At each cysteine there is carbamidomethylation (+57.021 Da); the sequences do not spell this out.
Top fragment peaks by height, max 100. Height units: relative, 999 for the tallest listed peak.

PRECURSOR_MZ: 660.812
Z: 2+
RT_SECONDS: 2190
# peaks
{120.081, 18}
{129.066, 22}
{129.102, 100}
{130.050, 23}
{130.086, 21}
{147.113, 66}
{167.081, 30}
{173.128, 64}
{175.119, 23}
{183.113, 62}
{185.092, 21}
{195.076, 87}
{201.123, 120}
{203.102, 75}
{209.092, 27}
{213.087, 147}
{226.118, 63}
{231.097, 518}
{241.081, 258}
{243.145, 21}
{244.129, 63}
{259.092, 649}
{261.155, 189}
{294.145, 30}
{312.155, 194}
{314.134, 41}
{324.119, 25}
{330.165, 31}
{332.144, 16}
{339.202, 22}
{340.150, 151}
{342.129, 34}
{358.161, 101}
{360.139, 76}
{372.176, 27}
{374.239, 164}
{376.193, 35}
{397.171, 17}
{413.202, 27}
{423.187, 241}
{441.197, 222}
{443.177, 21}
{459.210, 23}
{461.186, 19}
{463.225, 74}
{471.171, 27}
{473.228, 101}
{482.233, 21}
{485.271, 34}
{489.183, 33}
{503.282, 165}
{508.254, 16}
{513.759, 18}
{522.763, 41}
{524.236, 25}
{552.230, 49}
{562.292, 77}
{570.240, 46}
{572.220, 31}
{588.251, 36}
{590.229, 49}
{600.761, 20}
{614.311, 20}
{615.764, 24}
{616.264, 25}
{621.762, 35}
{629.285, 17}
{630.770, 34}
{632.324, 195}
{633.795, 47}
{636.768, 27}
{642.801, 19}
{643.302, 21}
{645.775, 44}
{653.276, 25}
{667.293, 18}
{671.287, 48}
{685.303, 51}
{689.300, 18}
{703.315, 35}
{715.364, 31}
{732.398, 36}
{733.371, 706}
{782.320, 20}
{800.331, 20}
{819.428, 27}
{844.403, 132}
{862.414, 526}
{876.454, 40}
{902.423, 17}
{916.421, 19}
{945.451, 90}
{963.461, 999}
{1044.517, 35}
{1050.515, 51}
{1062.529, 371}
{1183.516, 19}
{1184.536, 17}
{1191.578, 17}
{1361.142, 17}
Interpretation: EEVTETEELNK (confidence 99%)
Formula: C54H89N13O25
Backbone bonds with an ion: 10 of 10
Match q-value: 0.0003
Protein match: Heat shock protein 90 homolog (HSP90, P46598)
Assigned peaks: 963.461 y8, 733.371 y6, 259.092 b2, 862.414 y7, 231.097 a2, 1062.529 y9, 241.081 b2-18, 441.197 b4-18, 632.324 y5, 261.155 y2, 503.282 y4, 374.239 y3, 340.150 b3-18, 844.403 y7-18, 201.123 int. VT, 358.161 b3, 473.228 y8-18^2+, 129.102 y1-18, 945.451 y8-18, 360.139 int. ETE, 147.113 y1, 173.128 int. VT-28, 244.129 y2-17, 183.113 int. VT-18, 671.287 b6-18, 570.240 b5-18, 314.134 int. TET-18, 522.763 y9-18^2+, 588.251 b5, 1044.517 y9-18, 342.129 int. ETE-18, 485.271 y4-18, 489.183 int. ETEE, 330.165 a3, 715.364 y6-18, 372.176 int. EEL, 459.210 b4, 482.233 y8^2+, 130.086 y1-17, 243.145 y2-18, 614.311 y5-18, 800.331 b7-18, 461.186 int. TETE, 689.300 b6, 1191.578 y10, 332.144 int. TET

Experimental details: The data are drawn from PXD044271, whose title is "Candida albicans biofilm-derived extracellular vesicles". The origin of the sample is Candida albicans. The sample: strain: SC5314; material: biofilm-derived extracellular vesicles; medium: RPMI 1640 with HEPES; time: 48 h biofilm growth. The digestion used trypsin. Mass spectrometer used: Q Exactive HF.